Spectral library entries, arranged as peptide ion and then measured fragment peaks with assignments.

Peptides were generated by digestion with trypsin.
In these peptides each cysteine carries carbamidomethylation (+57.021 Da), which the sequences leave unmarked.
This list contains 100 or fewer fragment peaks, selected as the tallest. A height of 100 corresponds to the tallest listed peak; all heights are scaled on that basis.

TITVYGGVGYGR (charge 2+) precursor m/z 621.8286
101.07 6
110.07 4
120.08 10
129.10 12 int(GV-28)
130.09 2
136.08 12 Y immonium
142.12 3
143.12 4
147.11 7
155.12 2
157.10 1 int(GV)
158.09 1 y1-17
169.13 1
171.11 1
173.13 47 int(TV-28)
175.12 9 y1
183.11 4 int(TV-18)
185.09 1
185.16 5
187.11 1
187.14 93 a2
197.13 2 b2-18
200.14 3
201.12 16 int(TV)
214.12 3 int(GGV)
215.11 1 y2-17
215.14 40 b2
215.26 1
215.27 7
216.10 1
217.08 3
217.10 1
221.09 1 int(YG)
228.13 1
229.12 1
232.14 3 y2
235.11 3
235.14 1
240.13 1
243.13 1
244.09 3
244.17 3
260.20 1
263.10 3
272.16 1
278.11 1 int(YGG)
298.18 33 b3-18
316.19 18 b3
362.17 1
369.25 6
376.19 1
377.18 1 int(VYGG)
395.20 1 y3
397.24 14 b4-18
414.70 1 y8^2
415.25 2 b4
435.20 2 y4-17
452.22 12 y4
461.24 1
551.29 5 y5
608.31 14 y6
638.28 1
665.33 59 y7
724.38 1
737.35 1
739.36 3
761.37 1
763.91 1
780.40 3
787.39 1
811.37 1 y8-17
825.43 3
828.40 100 y8
829.32 1
902.45 1
927.47 25 y9
984.48 4
1010.51 1 y10-18
1028.51 73 y10
1041.51 7
Conf.: confident

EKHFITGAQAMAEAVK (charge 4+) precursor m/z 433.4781
101.07 29 Q immonium
104.05 38 M immonium
110.07 12 H immonium
120.08 55 F immonium
129.10 67 y1-18
130.09 38 y1-17
136.08 25
143.12 7
147.11 81 y1
159.08 12 int(TG)
173.09 9 int(AE-28)
175.12 15
199.18 10
201.09 39 int(AE)
210.95 8
215.65 72
235.11 30
244.17 11
246.18 28 y2
248.16 50
272.12 53 int(AEA)
317.22 27 y3
343.20 9 int(ITGA)
403.16 13 int(AMAE)
415.81 10
415.86 8
430.28 10
442.24 15
443.23 12
446.26 25 y4
451.25 28
492.77 13
501.31 13
506.76 15 b9^2
517.30 100 y5
520.27 8
533.78 10
542.28 9
648.34 35 y6
719.38 15 y7
874.29 12
Conf.: confident

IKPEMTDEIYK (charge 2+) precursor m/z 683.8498
129.10 100 y1-18
130.09 2 y1-17
136.08 3 Y immonium
147.11 5 y1
197.16 3
199.11 7 int(PE-28)
225.16 1 b2-17
227.10 12 int(PE)
242.19 9 b2
310.17 7 y2
358.14 4 int(PEM)
359.03 2
423.26 2 y3
459.19 3 int(PEMT)
477.16 2 int(EMTD)
538.20 1
552.30 5 y4
554.26 2 y9-18^2
556.21 3
563.26 32 y9^2
574.22 6 int(PEMTD)
590.25 2
618.80 2 y10-17^2
627.31 8 y10^2
667.33 2 y5
703.26 12 int(PEMTDE)
768.37 6 y6
788.35 4
798.33 2
816.34 9
899.42 17 y7
944.43 2 b8
979.41 4
1010.45 1 y8-18
1028.46 9 y8
1107.50 3 y9-18
1125.51 69 y9
Conf.: confident

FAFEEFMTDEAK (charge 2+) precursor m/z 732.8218
103.05 1
120.08 89 F immonium
129.10 8 y1-18
130.09 5 y1-17
136.08 5
141.07 3
145.06 5
147.11 10 y1
155.08 4
159.08 8
159.09 14
191.12 35 a2
197.13 1
199.07 2
199.18 2
200.10 7
200.14 6 y2-18
201.09 2
201.12 1 y2-17
215.14 3
217.08 6
218.11 1
218.15 10 y2
219.11 31 b2
226.12 9
228.10 8
228.13 2
231.11 3
242.11 2
244.13 3
245.13 3
246.11 8
249.12 18
259.09 3
270.11 4
272.12 1
272.18 3
275.17 5
277.12 21
288.12 4
297.12 3
300.17 5
315.13 1
321.16 5
327.13 2
329.18 5 y3-18
343.12 2
344.20 6
346.12 3 int(TDE)
347.19 6 y3
348.15 2 int(AFE)
354.21 5
362.15 1
366.18 6 b3
368.16 3
372.22 100
373.15 5
386.17 6
388.15 4 int(FEE-18)
396.15 6
404.23 1
406.16 9 int(FEE)
414.16 17
417.16 1 int(TDEA)
431.21 4
432.17 3
456.19 1
462.22 8 y4
474.20 1
475.24 2
485.25 5
486.23 3
495.19 1 int(FMTD)
495.22 1 b4
500.23 1
503.26 27
508.26 3
530.28 3
545.26 2 y5-18
563.27 15 y5
572.24 4
600.24 7
602.33 16
617.27 2
694.31 18 y6
698.33 1
713.32 5
716.34 2
735.26 1
841.37 26 y7
846.46 35
952.41 6 y8-18
970.42 24 y8
1032.54 29
1081.45 6 y9-18
1099.46 23 y9
1103.57 3
1218.60 7
1246.53 18 y10
1317.56 5 y11
Conf.: confident

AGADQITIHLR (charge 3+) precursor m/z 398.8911
101.07 19 a2
110.07 20 H immonium
120.08 36
129.07 33 b2
129.10 39
130.09 6
133.06 9
136.08 7
141.07 5
147.11 6
169.13 58
175.12 31 y1
185.09 8
185.17 7
197.13 38
199.07 8
203.08 28
214.12 11
214.39 100
215.14 21
244.09 41 int(GAD)
244.16 8
258.14 9
268.17 7
284.16 8
285.15 8
300.14 46
308.27 6
311.17 6
315.13 6 b4
329.18 6
345.22 8
355.20 7
425.26 31 y3
538.35 20 y4
554.27 18
571.39 7
639.39 67 y5
683.31 9
752.48 34 y6
Conf.: confident

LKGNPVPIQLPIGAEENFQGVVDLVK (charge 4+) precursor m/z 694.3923
101.07 12 Q immonium
102.06 3 E immonium
120.08 85 F immonium
129.10 20 y1-18
130.09 5 y1-17
133.04 11
136.08 3
143.12 4
147.11 19 y1
169.13 4 int(PV-28)
171.11 4
183.15 30 int(PI-28)
185.16 3 int(LV-28)
197.13 9 int(PV)
201.12 4 int(DL-28)
211.14 19 int(PI)
213.16 3 int(LV)
215.14 5
228.17 4 y2-18
229.12 3 int(DL)
232.11 5
234.12 3
242.15 3 int(IQ)
245.09 5
246.18 12 y2
249.12 4
258.11 9 int(GAE)
260.11 3
260.20 13
268.16 6 int(PIG)
274.12 3
276.13 3 int(FQ)
291.19 15
303.35 15
305.19 3 b6^2
311.21 3
328.19 4 int(VDL)
331.14 5
339.20 38 int(PIQ)
353.72 9 b7^2
359.26 8 y3
361.15 5
371.19 9 int(IGAE)
385.21 3
391.13 3
413.25 9 b4
420.25 10 y8-18^2
446.26 15
452.29 12 int(PIQL)
456.28 3 y4-18
460.29 8
468.24 10 int(PIGAE)
474.29 24 y4
484.28 14
496.28 4
510.30 9 b5
517.30 28
531.33 11
573.36 20 y5
575.25 4
580.84 18
583.34 3
597.29 11 int(PIGAEE)
609.37 36 b6
630.29 6
630.38 39
656.30 5
672.43 10 y6
674.32 9
688.33 3
707.63 5
711.33 14
729.45 100 y7
787.40 10
790.48 4
811.40 4
812.40 4
819.51 15 b8
824.41 3
828.97 4 b16^2
839.50 5 y8-18
840.48 14 y8-17
857.51 13 y8
857.95 14 y16^2
889.48 45
916.58 15
947.56 22 b9
986.46 4
1005.58 8
1036.55 5
1046.50 4
1060.65 24 b10
1093.57 5
1118.62 3 y10
1376.71 4 y12
1504.77 12 y14
1505.75 3
Conf.: confident